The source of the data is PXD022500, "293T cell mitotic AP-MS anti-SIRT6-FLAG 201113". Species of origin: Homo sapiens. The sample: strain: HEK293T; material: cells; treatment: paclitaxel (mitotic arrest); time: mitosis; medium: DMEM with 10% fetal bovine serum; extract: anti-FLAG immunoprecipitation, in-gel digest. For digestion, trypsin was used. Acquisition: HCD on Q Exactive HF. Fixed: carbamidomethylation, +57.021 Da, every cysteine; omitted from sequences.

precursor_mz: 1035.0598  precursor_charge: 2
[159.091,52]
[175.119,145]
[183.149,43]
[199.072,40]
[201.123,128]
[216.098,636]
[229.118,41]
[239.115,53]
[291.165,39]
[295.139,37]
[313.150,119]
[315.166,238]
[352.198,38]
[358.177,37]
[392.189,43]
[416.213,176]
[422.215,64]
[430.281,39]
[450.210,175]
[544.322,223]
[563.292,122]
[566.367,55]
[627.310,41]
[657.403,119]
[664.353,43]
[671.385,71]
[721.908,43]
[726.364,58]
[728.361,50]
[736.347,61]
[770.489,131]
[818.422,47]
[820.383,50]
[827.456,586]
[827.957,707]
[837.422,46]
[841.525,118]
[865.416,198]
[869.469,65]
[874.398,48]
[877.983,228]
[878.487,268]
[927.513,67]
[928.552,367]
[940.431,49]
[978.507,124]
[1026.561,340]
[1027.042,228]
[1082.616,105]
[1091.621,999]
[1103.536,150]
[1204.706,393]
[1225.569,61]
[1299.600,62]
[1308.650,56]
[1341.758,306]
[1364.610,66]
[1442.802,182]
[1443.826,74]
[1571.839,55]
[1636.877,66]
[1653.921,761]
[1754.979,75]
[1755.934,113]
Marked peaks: 175.119 -> y1 +R, 430.281 -> y4 +AAI, 544.322 -> y5 +N, 657.403 -> y6 +I, 770.489 -> y7 +L, 841.525 -> y8 +A, 928.552 -> y9 +S, 1091.621 -> y10 +Y, 1204.706 -> y11 +I, 1341.758 -> y12 +H, 671.385 -> y12++, 1442.802 -> y13 +T, 721.908 -> y13++, 1653.921 -> y15 +PN, 827.456 -> y15++, 1754.979 -> y16 +T, 877.983 -> y16++, 927.513 -> y17++ +V, 216.098 -> b2 +SQ, 315.166 -> b3 +V, 416.213 -> b4 +T, 627.310 -> b6 +PN, 728.361 -> b7 +T, 865.416 -> b8 +H, 978.507 -> b9 +I, 1636.877 -> y15-NH3, 869.469 -> y16-NH3++, 199.072 -> b2-NH3, 837.422 -> a8, 1026.561 -> parent-NH3++, 201.123 -> internal VT, 239.115 -> internal TH, 295.139 -> internal TPN-H2O, 313.150 -> internal TPN, 352.198 -> internal THI, 450.210 -> internal PNTH, 563.292 -> internal PNTHI, 827.957 -> y15++ isotope, 878.487 -> y16++ isotope
Candidate sequences:
1. SQVTPNTHIYSALINAAIR (99%)
PTMs: none
Calculated mass: 2068.1065 Da
Share of listed intensity explained: 83%
Bonds covered: 14 of 18
Protein match: Pentatricopeptide repeat-containing protein 1, mitochondrial (PTCD1, O75127)
Residues: 581-599
Protein's organism: Homo sapiens
Precursor neutral mass: 2068.105 Da